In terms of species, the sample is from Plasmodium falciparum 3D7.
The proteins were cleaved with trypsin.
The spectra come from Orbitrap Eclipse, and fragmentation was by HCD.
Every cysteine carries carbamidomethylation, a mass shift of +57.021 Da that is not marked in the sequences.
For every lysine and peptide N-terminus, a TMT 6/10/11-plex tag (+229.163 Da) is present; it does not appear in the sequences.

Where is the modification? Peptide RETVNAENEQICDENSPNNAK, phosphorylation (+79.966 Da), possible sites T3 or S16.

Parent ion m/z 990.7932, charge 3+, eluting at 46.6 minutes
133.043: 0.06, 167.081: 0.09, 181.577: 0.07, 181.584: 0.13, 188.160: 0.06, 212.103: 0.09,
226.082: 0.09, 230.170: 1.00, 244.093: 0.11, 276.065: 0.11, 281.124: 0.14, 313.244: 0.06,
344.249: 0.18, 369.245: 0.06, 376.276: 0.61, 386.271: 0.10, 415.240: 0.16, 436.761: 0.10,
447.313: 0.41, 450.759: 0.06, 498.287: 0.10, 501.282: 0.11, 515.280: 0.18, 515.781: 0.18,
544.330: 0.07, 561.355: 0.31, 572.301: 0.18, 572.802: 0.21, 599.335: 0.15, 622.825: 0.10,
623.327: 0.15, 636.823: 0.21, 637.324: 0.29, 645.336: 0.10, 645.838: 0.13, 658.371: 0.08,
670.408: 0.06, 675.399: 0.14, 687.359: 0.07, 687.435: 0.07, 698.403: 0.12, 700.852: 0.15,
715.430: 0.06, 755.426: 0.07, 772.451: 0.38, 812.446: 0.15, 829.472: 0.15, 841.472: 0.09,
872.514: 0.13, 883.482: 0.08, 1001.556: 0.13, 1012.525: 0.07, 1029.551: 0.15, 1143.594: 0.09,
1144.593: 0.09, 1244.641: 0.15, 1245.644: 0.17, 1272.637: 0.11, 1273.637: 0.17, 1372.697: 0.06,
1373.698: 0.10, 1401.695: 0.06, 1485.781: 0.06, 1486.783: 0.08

So it is S16: RETVNAENEQICDENS[+79.9663]PNNAK. The modification must be on S16, not on T3, to fit b7++ at 515.280, b8++ at 572.301 and b9++ at 636.823.

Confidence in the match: 0.99
Peak identities: 133.043 imm. C(cam), 212.103 internal PN, 226.082 internal EN-H2O, 230.170 cleaved tag, 244.093 internal EN, 276.065 internal CD, 376.276 y1, 386.271 b1, 415.240 b5++, 447.313 y2, 450.759 b6++, 498.287 b2-NH3, 515.280 b7++, 515.781 b7++ iso1, 544.330 y3-NH3, 561.355 y3, 572.301 b8++, 572.802 b8++ iso1, 599.335 b3-NH3, 636.823 b9++, 637.324 b9++ iso1, 658.371 y4-NH3, 675.399 y4, 687.435 a4, 698.403 b4-NH3, 700.852 b10++, 715.430 b4, 755.426 y5-NH3, 772.451 y5, 812.446 b5-NH3, 829.472 b5, 841.472 y6-H3PO4, 883.482 b6-NH3, 1001.556 a7, 1012.525 b7-NH3, 1029.551 b7, 1143.594 b8, 1144.593 b8 iso1, 1244.641 a9, 1245.644 a9 iso1, 1272.637 b9, 1273.637 b9 iso1